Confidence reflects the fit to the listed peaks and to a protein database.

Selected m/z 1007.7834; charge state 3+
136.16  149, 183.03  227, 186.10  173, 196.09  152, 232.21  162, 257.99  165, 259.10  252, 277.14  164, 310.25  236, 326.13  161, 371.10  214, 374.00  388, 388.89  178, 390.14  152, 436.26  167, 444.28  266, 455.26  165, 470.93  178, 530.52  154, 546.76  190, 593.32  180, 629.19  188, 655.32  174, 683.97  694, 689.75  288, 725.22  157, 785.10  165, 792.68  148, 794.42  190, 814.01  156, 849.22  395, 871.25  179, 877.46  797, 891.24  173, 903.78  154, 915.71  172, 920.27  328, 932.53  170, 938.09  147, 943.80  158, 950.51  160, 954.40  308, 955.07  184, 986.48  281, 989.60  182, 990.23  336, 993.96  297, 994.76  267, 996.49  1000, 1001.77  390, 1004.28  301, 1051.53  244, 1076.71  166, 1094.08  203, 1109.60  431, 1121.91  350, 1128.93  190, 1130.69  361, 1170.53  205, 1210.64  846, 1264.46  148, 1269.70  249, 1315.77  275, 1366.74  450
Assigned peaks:
  996.49 y8
  1210.64 y21++ or b21++
  683.97 y11++
  1366.74 y11
  1109.60 y9
  849.22 y7
  1001.77 p-H2O+++
  1130.69 y20++
  920.27 b8
  993.96 y17++
  1315.77 y23++
  259.10 b2-H2O
  1269.70 y10
  1051.53 y18++
  455.26 y4-H2O
  277.14 b2
  232.21 y2
  136.16 imm. Y
First choice: EM[Oxidation]DPIC[Carbamidomethyl]GTN[Deamidated]GKSYANPC[Carbamidomethyl]IFC[Carbamidomethyl]SEKLGR, probability 0.85; else EM[Oxidation]DPIC[Carbamidomethyl]GTNGKSYAN[Deamidated]PC[Carbamidomethyl]IFC[Carbamidomethyl]SEKLGR, probability 0.05
PTMs: oxidation on M2, carbamidomethylation on C6, deamidation on N9, carbamidomethylation on C17 and carbamidomethylation on C20
Chemical formula: C125H197N35O44S4
Error: +4.9 ppm
Matched intensity: 41%
Cleavages seen: 11 of 25
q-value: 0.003
Neutral mass: 3020.328 Da
Order taken from the database: E1-M2, P4-C6, G7-T8, G10-N15, C20-L24, G25-R26

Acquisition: This sample is of Sus scrofa domesticus origin. The protease here was trypsin. The data were collected using HCD fragmentation. Expect fragment mass errors of up to 0.5 m/z.